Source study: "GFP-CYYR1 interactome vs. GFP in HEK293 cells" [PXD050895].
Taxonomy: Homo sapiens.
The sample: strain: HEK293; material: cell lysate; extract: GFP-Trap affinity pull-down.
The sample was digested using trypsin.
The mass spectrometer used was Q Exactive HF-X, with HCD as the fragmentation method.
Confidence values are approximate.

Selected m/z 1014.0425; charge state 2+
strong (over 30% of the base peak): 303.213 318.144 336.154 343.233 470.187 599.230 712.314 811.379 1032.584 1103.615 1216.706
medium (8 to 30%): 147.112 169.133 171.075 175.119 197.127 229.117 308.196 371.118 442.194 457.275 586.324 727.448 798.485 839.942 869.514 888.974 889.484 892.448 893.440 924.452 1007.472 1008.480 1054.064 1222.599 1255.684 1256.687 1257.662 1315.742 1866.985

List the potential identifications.
(-17.03)-QSGDVELVLAYAAPVLDKR
P(correct): 99%

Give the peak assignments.
internal PV-28 at 169.13 | a2 at 171.08 | y1 at 175.12 | internal PV at 197.13 | internal VE at 229.12 | y2 at 303.21 | b4 at 371.12 | a5 at 442.19 | b5 at 470.19 | b6 at 599.23 | b7 at 712.31 | y6 at 727.45 | y7 at 798.49 | b8 at 811.38 | y8 at 869.51 | b9 at 924.45 | y9 at 1032.58 | y10 at 1103.62 | y11 at 1216.71
Likely also present: STFLPPLPTSVQNLAHPPEVVLTDFQTLDGSQYNPVK, charge 4, m/z 1013.28; its peaks: y1 at 147.11 | b3 at 336.15 | y3 at 343.23 | y4 at 457.28 | y8 at 892.45 | y9 at 1007.47